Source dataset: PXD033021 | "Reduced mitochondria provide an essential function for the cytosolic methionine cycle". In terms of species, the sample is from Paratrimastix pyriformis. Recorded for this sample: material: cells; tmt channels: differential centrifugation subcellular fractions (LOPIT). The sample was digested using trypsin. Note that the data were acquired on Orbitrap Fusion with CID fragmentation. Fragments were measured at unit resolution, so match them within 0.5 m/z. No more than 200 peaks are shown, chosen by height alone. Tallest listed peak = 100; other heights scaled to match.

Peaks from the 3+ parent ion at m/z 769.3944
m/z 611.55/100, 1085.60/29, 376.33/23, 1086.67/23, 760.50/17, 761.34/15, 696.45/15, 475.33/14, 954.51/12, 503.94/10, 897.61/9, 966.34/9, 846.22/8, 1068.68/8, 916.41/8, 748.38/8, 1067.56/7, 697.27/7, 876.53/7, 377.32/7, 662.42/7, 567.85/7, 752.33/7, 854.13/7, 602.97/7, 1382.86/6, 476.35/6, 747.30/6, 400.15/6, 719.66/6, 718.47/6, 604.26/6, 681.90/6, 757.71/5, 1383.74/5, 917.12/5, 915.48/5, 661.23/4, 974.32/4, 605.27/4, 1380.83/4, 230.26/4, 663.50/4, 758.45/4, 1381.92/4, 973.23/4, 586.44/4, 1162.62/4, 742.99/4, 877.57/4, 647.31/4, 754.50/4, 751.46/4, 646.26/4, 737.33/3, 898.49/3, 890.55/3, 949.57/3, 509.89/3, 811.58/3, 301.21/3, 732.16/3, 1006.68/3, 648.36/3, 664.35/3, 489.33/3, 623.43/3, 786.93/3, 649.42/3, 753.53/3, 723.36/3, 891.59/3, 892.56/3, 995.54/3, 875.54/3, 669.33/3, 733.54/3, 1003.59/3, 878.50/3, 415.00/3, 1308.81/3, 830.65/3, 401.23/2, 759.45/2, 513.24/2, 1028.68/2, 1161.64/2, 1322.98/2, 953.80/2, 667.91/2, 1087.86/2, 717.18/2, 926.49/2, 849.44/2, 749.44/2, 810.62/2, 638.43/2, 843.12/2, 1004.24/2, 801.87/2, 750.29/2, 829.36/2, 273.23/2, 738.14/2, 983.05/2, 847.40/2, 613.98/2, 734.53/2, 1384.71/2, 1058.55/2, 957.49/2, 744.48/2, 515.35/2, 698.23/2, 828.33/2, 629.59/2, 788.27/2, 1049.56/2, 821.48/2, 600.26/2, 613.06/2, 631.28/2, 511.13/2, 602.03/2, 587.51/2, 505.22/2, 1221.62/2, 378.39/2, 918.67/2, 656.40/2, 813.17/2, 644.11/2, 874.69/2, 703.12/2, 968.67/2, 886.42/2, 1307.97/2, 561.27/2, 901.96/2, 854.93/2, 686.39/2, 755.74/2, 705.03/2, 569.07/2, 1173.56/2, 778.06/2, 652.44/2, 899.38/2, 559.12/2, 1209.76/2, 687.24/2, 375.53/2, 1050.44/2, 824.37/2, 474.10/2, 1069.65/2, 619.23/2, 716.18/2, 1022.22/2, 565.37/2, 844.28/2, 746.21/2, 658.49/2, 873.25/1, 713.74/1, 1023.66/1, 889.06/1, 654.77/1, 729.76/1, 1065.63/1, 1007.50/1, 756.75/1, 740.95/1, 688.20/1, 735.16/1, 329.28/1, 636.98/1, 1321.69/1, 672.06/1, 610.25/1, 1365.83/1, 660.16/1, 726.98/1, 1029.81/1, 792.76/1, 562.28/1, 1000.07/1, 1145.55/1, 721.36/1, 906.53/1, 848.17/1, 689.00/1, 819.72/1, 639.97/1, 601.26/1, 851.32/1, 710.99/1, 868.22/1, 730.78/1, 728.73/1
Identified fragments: 376.33 y1 +K[TMT6plex] | 475.33 y2 +V | 718.47 y4 +NE | 846.22 y5 +Q | 1006.68 y6 +C[Carbamidomethyl] | 503.94 y6²⁺ | 611.55 y8²⁺ +SQ | 696.45 y10²⁺ +GI | 897.61 y14²⁺ | 301.21 b2 +NW | 400.15 b3 +V | 513.24 b4 +L | 915.48 b8 | 1085.60 b10 +GI | 966.34 b17²⁺ | 377.32 y1 13C | 847.40 y5 13C | 1007.50 y6 13C | 1086.67 b10 13C
Candidate peptides:
#1 NWVLSSVEGISQC[Carbamidomethyl]QNEVK[TMT6plex] (prob. 0.99)
Mods: carbamidomethylation on C13 and a TMT 6/10/11-plex tag on K18; Formula: C96[13C]4H161N26[15N]O33S; Monoisotopic mass: 2305.1575 Da; Precursor mass error: +1.7 ppm; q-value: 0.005; Source protein: Endoplasmic reticulum-Golgi intermediate compartment protein 3 (PAPYR_286, A0ABQ8UZP4); Protein positions: 200-217; Species: Paratrimastix pyriformis